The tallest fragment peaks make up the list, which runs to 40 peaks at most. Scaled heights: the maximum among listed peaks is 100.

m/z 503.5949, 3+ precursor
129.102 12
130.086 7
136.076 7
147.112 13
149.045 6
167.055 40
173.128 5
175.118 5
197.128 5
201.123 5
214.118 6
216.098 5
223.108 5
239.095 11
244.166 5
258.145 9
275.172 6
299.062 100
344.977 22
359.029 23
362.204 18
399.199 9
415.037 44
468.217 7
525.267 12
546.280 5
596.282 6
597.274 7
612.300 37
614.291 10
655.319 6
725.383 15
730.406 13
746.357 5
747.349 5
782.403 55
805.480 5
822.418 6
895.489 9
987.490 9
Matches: {"VNNASQIGLSYSQK": "secure"}
Modified residues: none; Chemical formula: C64H105N19O23; Monoisotopic mass: 1507.7631 Da; Intensity explained: 44%; Backbone bonds with an ion: 10 of 13; Protein: Uncharacterized protein (g.21870, A0A1B6G7T5)
Peak annotations: y1+ +K at 147.112, y2+ +Q at 275.172, y3+ +S at 362.204, y4+ +Y at 525.267, y5+ +S at 612.300, y6+ +L at 725.383, y7+ +G at 782.403, y8+ +I at 895.489, b2+ +VN at 214.118, b4+ +NA at 399.199, b6+ +SQ at 614.291, y1-H2O+ at 129.102, y1-NH3+ at 130.086, y2-NH3+ at 258.145, b5-H2O+ at 468.217, b6-H2O+ at 596.282, internal LS-CO at 173.128, internal LS at 201.123, internal SQ at 216.098, immonium Y at 136.076

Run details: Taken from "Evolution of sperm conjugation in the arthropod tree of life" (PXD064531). The study traces how sperm conjugation evolved across arthropods and uses comparative proteomics of spermatostyles (sperm conjugate structures) from true bugs to test for molecular convergence with beetles. Spermatostyles pooled from several males were prepared in two replicate samples per species, each split into four gel slices. The sample: organism: Cuerna striata; material: spermatostyles (pooled from several males); extract: SDS-PAGE gel slice, in-gel tryptic digest; fraction: gel slice 3. Proteins were digested with trypsin. The data come from Orbitrap Fusion Lumos.